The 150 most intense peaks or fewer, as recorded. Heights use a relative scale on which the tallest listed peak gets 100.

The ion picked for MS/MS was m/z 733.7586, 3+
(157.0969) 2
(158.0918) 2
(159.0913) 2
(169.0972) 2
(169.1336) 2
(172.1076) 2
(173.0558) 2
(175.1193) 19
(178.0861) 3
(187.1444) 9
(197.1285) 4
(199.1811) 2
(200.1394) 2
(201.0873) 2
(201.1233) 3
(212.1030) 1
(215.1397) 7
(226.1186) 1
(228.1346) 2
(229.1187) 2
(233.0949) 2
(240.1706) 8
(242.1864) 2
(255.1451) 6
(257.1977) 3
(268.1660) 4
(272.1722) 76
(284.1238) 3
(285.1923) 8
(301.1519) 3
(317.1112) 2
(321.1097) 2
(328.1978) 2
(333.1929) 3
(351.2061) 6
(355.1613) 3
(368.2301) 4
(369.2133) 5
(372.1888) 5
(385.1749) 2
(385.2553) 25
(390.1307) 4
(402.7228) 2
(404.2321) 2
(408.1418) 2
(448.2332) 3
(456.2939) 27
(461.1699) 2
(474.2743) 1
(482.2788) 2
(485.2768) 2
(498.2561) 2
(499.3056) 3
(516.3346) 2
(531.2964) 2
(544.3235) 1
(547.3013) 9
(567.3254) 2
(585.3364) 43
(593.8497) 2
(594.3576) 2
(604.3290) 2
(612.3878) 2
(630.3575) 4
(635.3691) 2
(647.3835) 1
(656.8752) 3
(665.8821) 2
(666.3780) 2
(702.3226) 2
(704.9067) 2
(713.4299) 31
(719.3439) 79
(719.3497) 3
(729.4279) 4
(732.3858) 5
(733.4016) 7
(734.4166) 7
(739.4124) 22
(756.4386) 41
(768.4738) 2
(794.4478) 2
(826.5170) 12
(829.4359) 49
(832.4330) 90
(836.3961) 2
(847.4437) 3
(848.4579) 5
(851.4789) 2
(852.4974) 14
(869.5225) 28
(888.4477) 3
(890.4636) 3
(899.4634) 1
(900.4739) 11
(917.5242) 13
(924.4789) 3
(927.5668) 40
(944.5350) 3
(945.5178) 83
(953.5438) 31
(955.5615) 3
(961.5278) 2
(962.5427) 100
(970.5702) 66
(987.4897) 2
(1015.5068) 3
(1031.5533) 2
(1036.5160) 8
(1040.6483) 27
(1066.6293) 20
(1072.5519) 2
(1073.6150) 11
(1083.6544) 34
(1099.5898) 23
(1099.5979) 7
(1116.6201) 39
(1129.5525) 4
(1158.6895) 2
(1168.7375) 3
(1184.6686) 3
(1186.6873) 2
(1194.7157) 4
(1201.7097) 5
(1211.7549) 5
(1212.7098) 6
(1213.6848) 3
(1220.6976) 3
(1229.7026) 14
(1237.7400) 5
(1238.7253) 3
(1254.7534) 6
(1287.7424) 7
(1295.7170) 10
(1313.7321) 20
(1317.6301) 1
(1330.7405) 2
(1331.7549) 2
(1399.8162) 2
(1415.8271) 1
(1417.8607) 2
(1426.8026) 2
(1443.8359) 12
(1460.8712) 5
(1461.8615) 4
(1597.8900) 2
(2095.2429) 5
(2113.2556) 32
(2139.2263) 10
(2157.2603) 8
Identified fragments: 953.5438 -> y8, 1116.6201 -> y9 +Y, 1229.7026 -> y10 +I, 531.2964 -> b6, 630.3575 -> b7 +V, 970.5702 -> b11, 1083.6544 -> b12 +I, 955.5615 -> b18^2, 201.1233 -> y4-NH3^2, 1099.5898 -> y9-NH3
Plausible peptides: {"FGGGLVVAGIVIYYMLKKTIG": 0.90}
Formula: C106H171N23O25S | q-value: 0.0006 | Protein match: DUF2065 domain-containing protein (DA103_02290, A0A2T4Y4A1) | Observed mass: 2198.254 Da | Residues the ladder does not order: F1-V6, A8-V11, Y14-K18, T19-G21

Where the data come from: Sample: Enterobacter cloacae. The sample: strain: ATCC 23355; material: cell lysate; extract: streptavidin enrichment of click-labelled proteins. Peptides were generated by digestion with trypsin. Data were collected on Q Exactive Plus. Multiply charged fragments may be listed at their singly charged m/z, since the data were charge-deconvoluted.